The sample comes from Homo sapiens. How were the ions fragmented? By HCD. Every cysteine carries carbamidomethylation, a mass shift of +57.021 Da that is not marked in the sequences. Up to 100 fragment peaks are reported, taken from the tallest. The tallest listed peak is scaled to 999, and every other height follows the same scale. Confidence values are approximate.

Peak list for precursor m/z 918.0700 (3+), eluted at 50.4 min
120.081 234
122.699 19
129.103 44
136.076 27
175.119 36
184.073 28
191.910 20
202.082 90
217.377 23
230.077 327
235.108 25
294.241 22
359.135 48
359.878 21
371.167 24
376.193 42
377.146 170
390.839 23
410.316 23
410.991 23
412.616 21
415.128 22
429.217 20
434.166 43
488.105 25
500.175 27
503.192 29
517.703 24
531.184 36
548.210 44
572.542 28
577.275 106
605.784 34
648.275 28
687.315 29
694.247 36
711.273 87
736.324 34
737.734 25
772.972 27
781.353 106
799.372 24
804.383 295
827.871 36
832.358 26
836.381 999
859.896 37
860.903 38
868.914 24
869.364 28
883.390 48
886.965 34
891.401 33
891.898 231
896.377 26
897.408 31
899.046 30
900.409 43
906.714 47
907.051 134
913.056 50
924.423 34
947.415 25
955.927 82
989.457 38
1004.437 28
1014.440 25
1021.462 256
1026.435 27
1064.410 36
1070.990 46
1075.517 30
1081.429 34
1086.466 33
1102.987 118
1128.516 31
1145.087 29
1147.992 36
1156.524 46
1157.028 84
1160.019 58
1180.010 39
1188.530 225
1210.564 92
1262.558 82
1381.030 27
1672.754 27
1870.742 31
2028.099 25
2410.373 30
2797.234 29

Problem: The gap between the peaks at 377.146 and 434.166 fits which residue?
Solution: It works out to 57.020, which fits glycine (G) (residue mass 57.021).

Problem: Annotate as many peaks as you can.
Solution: y1 +R 175.119, y4 +GGS 376.193, y8 781.353, y11^2 +PM[+15.9949]K 577.275, y12 +G 1210.564, y12^2 605.784, y13^2 +Y 687.315, y16^2 +PSN 836.381, y17^2 +Q 900.409, y19^2 +NQ 1021.462, y20^2 +Y 1102.987, y21^2 +N 1160.019, y22^2 +G 1188.530, b2 +ND 230.077, b3 +F 377.146, b4 +G 434.166, b5 +N 548.210, b6 +Y 711.273, b9 +NQQ 1081.429, y16-CH4SO^2 804.383, y16-NH3^2 827.871, y17-H2O^2 891.401, y17-NH3^2 891.898, y18-NH3^2 955.927, y19-CH4SO^2 989.457, y20-CH4SO^2 1070.990, y22-CH4SO^2 1156.524, b3-H2O 359.135, b5-NH3 531.184, b6-NH3 694.247, b9-NH3 1064.410, a2 202.082, int(NQQ) 371.167, imm F 120.081, imm Y 136.076, y22-CH4SO^2 iso1 1157.028

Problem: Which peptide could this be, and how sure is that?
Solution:
1) NDFGNYNQQPSNYGPM[+15.9949]KSGNFGGSR	99%

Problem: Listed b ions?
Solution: b2, b3, b4, b5, b6 and b9.

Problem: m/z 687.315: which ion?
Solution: The ion y13^2 accounts for m/z 687.315: the last 13 residues (YGPMKSGNFGGSR), charge 2+.

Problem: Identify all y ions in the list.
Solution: y1, y4, y8, y11, y12, y13, y16, y17, y19, y20, y21 and y22.